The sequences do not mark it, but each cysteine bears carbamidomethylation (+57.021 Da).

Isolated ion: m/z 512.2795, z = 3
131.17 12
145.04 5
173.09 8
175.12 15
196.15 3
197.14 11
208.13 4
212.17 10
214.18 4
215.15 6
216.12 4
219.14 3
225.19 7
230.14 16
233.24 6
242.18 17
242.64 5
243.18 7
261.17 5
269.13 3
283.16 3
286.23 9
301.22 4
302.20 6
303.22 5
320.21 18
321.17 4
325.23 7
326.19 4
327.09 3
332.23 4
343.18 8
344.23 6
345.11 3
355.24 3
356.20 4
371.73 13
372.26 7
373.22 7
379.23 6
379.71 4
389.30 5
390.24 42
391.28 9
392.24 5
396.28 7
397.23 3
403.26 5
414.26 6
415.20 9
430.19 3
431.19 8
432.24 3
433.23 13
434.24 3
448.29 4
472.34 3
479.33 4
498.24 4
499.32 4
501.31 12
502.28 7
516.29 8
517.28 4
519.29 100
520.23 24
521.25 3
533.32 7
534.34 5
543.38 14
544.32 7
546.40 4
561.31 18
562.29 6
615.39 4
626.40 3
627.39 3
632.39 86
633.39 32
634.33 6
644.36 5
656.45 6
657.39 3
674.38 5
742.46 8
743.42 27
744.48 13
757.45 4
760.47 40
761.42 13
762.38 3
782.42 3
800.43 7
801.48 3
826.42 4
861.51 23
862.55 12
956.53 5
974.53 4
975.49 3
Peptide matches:
* LQTAFLTQIESQR (0.99)
Monoisotopic mass: 1533.8151 Da
Bonds covered: 10 of 12
Protein: Small ribosomal subunit protein uS3c (rps3, Q08365)
Organism: Chlamydomonas reinhardtii
Neutral mass: 1533.817 Da
Stretches of unproven order: L1-Q2, S11-Q12
Peak identities: 175.12 -> y1; 214.18 -> a2; 225.19 -> b2-NH3; 242.18 -> b2; 286.23 -> y2-NH3; 325.23 -> b3-H2O; 343.18 -> b3; 371.73 -> y6-H2O++; 390.24 -> y3; 391.28 -> y3 isotope; 396.28 -> b4-H2O; 414.26 -> b4; 431.19 -> y7++; 501.31 -> y4-H2O; 519.29 -> y4; 520.23 -> y4 isotope; 543.38 -> b5-H2O; 561.31 -> b5 or y9++; 615.39 -> y5-NH3; 632.39 -> y5; 633.39 -> y5 isotope; 674.38 -> b6; 743.42 -> y6-NH3; 744.48 -> y6-NH3 isotope; 760.47 -> y6; 761.42 -> y6 isotope; 861.51 -> y7; 862.55 -> y7 isotope; 974.53 -> y8

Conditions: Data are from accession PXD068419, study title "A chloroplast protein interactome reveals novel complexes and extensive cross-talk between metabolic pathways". The material is from Chlamydomonas reinhardtii. Sample conditions: material: cells; genotype: expressing Venus-3xFLAG-tagged chloroplast protein; treatment: anti-FLAG affinity purification; medium: TP medium, air bubbling, 150 umol photons m-2 s-1 light; extract: FLAG pull-down eluate, in-gel tryptic digest. Protein cleavage by trypsin. The experiment used Orbitrap Fusion Lumos as its mass spectrometer. Fragment m/z values are accurate only to about 0.5.